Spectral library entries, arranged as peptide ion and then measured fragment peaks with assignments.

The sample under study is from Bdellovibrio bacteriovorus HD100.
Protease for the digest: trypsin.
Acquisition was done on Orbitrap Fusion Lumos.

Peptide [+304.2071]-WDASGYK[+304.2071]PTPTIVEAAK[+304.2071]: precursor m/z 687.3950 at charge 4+
201.123 22 internal-VE-CO
226.822 77
229.118 32 internal-VE
230.170 39
261.683 14 y2++
284.196 14
294.181 34 internal-PTI-H2O
300.155 15 internal-TPT
305.214 81 cleaved tag
312.192 29 internal-PTI
323.225 36
376.246 11
379.197 75
388.288 101
397.207 32 internal-PTPT
411.260 23 y5++
418.298 37
450.320 21
451.320 308 y1+
461.304 17
475.319 27
482.298 19
491.292 20 b1+
492.279 26
510.291 19 internal-PTPTI
521.354 16
522.356 272 y2+
540.301 19 internal-PTIVE
560.409 26
588.326 19
588.403 148
593.393 217 y3+
606.321 56 b2+
659.477 33
677.356 36 b3+
683.403 52
694.894 103
704.428 36 y4-H2O+
708.390 129
708.891 999 b7++
722.436 176 y4+
763.390 31
764.388 37 b4+
793.942 34
798.936 31 b9-H2O++
807.441 27
807.941 230 b9++
821.410 71 b5+
821.505 51 y5+
884.983 28
892.994 24
897.986 119 b11-H2O++
906.992 122 b11++
949.975 26
950.986 39
954.527 34 b12-H2O++
963.533 85 b12++
984.472 45 b6+
1001.500 33
1013.067 16 b13++
1255.640 14
1258.651 13
1261.657 18
1382.752 14
Confidence in the match: near certain, 99%

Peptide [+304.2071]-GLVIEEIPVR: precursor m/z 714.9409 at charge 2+
157.168 598
226.815 410
226.831 162
230.169 57
233.180 39
257.160 32 y2-NH3+
305.214 74 cleaved tag
332.723 29
344.238 27
354.212 199 y3-NH3+
362.235 80 b1+
371.239 181 y3+
388.287 29
404.283 33
446.329 60
451.318 72
475.318 105 b2+
477.297 46
484.322 374 y4+
522.355 27
574.385 208 b3+
613.365 167 y5+
626.369 48
651.398 46
662.402 46
673.418 60
678.392 32
685.353 31
687.471 152 b4+
688.808 26
732.489 36
742.404 73 y6+
745.456 34
750.463 38
777.434 49
802.462 55
805.459 55
816.510 146 b5+
855.491 61 y7+
892.456 78
945.553 342 b6+
954.560 72 y8+
969.508 32
980.017 116
983.521 29
985.023 40
992.531 101
994.036 147
1019.656 31
1023.484 29
1058.635 99 b7+
1067.639 51 y9+
1095.615 57
1106.528 40
1124.666 40
1156.014 27
1196.696 92
1199.702 64
1250.708 136
1267.733 999
1272.750 426
1273.754 481
1300.750 34
1302.747 62
Confidence in the match: near certain, 99%

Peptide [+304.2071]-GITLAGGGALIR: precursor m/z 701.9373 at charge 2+
226.811 36
226.826 158
230.169 77
232.177 16
233.179 44
270.108 17
271.176 45 y2-NH3+
288.203 19 y2+
305.214 59 cleaved tag
323.224 56
336.224 23
345.230 23
356.192 18
362.236 117 b1+
380.748 56
384.260 25 y3-NH3+
388.290 17
404.282 51
409.259 42
418.298 31
427.228 26
437.768 67
447.324 57 a2+
451.321 57
454.313 52 y4-H2O+
466.279 95
475.319 116 b2+
501.799 31
510.856 83
532.341 18
553.399 18
567.397 81
572.350 116
576.367 105 b3+
641.363 19
643.387 81 y7+
671.440 22 b4-H2O+
679.923 34
689.451 102 b4+
692.934 41 precursor-H2O++
714.425 114 y8+
736.427 18
737.430 21
753.413 29
760.491 66 b5+
817.513 17 b6+
827.511 89 y9+
853.482 17
874.529 20 b7+
928.554 154 y10+
931.555 56 b8+
952.545 23
999.587 27
1002.589 164 b9+
1041.638 66 y11+
1098.659 67
1115.672 87 b10+
1170.695 54
1173.704 113
1197.711 22
1230.727 107
1241.731 999
1244.742 357
1247.752 975
Confidence in the match: near certain, 99%